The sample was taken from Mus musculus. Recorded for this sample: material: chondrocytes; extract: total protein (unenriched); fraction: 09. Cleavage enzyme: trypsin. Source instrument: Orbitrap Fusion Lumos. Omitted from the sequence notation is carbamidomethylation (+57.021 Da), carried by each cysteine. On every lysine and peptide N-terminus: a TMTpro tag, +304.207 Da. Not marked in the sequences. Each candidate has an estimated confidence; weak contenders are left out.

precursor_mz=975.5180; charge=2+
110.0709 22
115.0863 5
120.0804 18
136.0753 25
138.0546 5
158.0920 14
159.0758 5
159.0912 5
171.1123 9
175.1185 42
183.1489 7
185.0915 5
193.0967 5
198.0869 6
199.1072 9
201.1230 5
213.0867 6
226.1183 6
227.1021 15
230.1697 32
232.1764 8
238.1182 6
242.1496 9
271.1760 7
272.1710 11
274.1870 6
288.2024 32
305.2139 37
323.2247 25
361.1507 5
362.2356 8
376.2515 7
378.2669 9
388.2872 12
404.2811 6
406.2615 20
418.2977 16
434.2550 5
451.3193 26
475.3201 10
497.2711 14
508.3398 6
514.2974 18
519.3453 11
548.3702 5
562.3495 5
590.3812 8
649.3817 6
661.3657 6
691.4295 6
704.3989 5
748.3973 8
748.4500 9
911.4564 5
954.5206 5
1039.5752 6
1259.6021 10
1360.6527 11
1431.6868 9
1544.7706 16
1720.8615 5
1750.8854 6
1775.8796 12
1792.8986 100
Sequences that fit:
* TLATGYQYSFPELR: firm, 99%
Mods: only the fixed ones
Elemental formula: C84[13C]7H137N19[15N]2O26
Intensity explained: 42%
Backbone bonds with an ion: 11 of 13
Protein: Epimerase family protein SDR39U1 (Sdr39u1, Q5M8N4)
Residues: 272-285
Taxon: Mus musculus
Observed mass: 1949.021 Da
Stretches of unproven order: Y6-Q7, P11-E12
Identified fragments: y1+ (175.1185); cleaved tag (305.2139); y2+ (288.2024); Y immonium (136.0753); b1+ (406.2615); y4+ (514.2974); F immonium (120.0804); y13+ (1544.7706); y4-NH3+ (497.2711); y1-NH3+ (158.0920); y11+ (1360.6527); b2+ (519.3453); y10+ (1259.6021); y12+ (1431.6868); b5+ (748.4500); a1+ (378.2669); b3+ (590.3812); y6+ (748.3973); y2-NH3+ (271.1760); y5+ (661.3657); b4+ (691.4295); b7+ (1039.5752); y7+ (911.4564)